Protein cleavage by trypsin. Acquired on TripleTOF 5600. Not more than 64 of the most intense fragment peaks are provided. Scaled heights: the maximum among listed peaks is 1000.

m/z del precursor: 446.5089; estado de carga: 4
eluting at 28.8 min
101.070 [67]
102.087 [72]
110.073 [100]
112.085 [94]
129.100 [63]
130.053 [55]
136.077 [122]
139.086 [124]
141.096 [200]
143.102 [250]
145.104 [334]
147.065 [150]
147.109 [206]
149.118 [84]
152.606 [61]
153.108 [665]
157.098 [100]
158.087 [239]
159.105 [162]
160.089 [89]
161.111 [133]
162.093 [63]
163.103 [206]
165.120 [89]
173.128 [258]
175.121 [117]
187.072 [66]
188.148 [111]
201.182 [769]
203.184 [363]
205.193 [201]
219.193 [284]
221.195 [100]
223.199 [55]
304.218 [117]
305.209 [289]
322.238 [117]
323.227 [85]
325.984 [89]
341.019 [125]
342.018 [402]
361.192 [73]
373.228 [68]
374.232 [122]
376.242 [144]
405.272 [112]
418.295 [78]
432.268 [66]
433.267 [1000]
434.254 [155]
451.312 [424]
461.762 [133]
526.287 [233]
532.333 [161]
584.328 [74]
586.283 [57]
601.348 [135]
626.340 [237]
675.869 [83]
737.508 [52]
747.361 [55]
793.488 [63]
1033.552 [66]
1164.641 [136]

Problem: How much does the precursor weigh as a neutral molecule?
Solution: M = (m/z − 1.00728) × 4 = 1782.006 Da.

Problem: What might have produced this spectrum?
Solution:
- [+304.2054]-QVSIEEGERK[+304.2054], 99%

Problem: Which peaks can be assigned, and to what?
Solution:
- 451.31: y_1
- 461.76: y_5^2+
- 526.29: y_6^2+
- 1164.64: y_7
- 626.34: y_8^2+
- 675.87: y_9^2+
- 433.27: b_1
- 532.33: b_2
- 1033.55: y_6-18
- 601.35: b_3-18
- 405.27: a_1
- 101.07: Q immonium
- 112.09: R-17 immonium
- 305.21: cleaved tag